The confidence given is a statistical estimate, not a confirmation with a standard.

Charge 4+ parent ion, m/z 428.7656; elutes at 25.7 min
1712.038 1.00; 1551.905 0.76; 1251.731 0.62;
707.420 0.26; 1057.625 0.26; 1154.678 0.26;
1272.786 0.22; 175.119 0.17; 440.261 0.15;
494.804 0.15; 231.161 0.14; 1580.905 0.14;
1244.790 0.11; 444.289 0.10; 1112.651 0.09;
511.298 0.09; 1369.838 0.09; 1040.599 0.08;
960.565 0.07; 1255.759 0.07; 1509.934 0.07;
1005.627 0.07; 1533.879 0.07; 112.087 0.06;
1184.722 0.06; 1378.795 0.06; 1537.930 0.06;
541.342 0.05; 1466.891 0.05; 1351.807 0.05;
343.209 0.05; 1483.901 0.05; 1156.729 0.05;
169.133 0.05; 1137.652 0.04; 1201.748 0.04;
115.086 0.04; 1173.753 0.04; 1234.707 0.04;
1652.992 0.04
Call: [TMTpro]-RPPPPRPVAPPAR
Confidence: 0.99
PTMs: a TMTpro tag on the N-terminus; Molecular formula: C72[13C]7H131N23[15N]2O17; Cleavages seen: 10 of 12; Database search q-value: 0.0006; Organism: Rattus norvegicus; Precursor neutral mass: 1711.033 Da; Order not shown by the fragments: P5-R6, P7-V8
Matched peaks: immonium R-NH3 at 112.087, y1 at 175.119, b1^2+ at 231.161, y3 at 343.209, y4 at 440.261, b6-NH3^2+ at 494.804, y5 at 511.298, b2-NH3 at 541.342, y7 at 707.420, y9 at 960.565, b6 at 1005.627, y10-NH3 at 1040.599, y10 at 1057.625, y11-NH3 at 1137.652, y11 at 1154.678, a8 at 1173.753, b8-NH3 at 1184.722, b8 at 1201.748, y12-NH3 at 1234.707, a9 at 1244.790, y12 at 1251.731, b9-NH3 at 1255.759, b9 at 1272.786, b10 at 1369.838, b11 at 1466.891, a12 at 1509.934, b12 at 1537.930, parent at 1712.038

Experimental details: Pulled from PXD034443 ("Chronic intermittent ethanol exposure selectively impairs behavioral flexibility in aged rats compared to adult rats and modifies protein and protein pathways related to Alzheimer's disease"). Biological source: Rattus norvegicus. The sample: material: hippocampus; time: aged (70 weeks old at start); tmt mix: ethanol gavage and water gavage rats; fraction: 13. Cleaved with trypsin. Spectra were acquired on Q Exactive HF.